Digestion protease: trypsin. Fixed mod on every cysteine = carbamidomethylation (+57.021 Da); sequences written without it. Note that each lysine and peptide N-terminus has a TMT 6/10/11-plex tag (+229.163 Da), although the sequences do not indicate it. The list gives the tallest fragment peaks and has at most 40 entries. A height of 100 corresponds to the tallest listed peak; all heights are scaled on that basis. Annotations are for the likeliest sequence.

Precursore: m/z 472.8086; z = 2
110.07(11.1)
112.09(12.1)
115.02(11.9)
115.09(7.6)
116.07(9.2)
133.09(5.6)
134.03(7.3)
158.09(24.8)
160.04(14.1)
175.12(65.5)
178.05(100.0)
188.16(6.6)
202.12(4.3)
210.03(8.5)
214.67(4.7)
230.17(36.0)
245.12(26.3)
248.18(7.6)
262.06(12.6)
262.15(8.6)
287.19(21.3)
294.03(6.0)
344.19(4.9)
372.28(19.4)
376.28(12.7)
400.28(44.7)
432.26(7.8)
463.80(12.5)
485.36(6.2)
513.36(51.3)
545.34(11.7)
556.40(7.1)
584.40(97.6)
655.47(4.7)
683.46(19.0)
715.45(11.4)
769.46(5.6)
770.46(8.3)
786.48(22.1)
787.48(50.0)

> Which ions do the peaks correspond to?
175.12 y1
262.15 y2
432.26 y4
545.34 y5
287.19 b1
400.28 b2
513.36 b3
584.40 b4
683.46 b5
158.09 y1-NH3
245.12 y2-NH3
344.19 y3-NH3
372.28 a2
485.36 a3
556.40 a4
655.47 a5
463.80 p-H2O²⁺
112.09 immonium R-NH3
230.17 tag ion

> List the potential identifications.
GIIAVSR [secure, 99%]

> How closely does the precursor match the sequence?
The expected m/z is 472.8082, making the error +0.9 ppm.

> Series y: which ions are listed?
y1, y2, y4 and y5.

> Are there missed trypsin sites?
Missed sites: 0.

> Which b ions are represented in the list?
b1, b2, b3, b4 and b5.